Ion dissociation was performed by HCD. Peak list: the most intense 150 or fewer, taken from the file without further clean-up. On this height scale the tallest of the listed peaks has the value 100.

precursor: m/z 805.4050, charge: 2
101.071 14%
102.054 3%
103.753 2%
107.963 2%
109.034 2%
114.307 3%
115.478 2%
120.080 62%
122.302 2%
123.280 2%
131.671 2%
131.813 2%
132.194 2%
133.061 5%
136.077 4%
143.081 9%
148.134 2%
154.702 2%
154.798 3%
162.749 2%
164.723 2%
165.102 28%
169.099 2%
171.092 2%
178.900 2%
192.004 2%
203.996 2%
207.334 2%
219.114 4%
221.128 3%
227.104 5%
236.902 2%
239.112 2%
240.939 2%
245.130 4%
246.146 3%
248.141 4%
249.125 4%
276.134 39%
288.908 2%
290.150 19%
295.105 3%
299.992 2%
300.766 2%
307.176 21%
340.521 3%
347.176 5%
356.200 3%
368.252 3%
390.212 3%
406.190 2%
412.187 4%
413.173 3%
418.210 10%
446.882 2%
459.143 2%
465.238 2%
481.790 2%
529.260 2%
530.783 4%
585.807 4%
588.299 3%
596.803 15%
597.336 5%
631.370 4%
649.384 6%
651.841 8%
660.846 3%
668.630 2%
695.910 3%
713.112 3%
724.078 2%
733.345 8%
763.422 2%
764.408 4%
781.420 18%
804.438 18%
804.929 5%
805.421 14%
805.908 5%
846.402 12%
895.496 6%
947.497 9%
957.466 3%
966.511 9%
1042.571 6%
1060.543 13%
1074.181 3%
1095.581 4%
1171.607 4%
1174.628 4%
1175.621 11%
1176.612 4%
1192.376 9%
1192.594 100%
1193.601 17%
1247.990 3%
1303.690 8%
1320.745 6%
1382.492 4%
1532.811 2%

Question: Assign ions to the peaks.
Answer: 101.071 immonium Q | 102.054 immonium E | 120.080 immonium F | 133.061 y1 | 143.081 b2 | 219.114 internal AF | 227.104 internal PE | 246.146 y2 | 248.141 internal FQ-CO | 276.134 internal FQ | 290.150 b3 | 390.212 a4 | 418.210 b4 | 596.803 y11^2 | 597.336 y5 | 763.422 y7-H2O | 781.420 y7 | 966.511 y9 | 1192.594 y11 | 1193.601 y11 isotope

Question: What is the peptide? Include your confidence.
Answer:
  AAFQPEANPSHLTLN 99%

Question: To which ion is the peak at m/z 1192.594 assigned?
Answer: m/z 1192.594 corresponds to y11, i.e. the last 11 residues (PEANPSHLTLN), charge 1+.

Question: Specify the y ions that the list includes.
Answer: y1, y2, y5, y7, y9 and y11.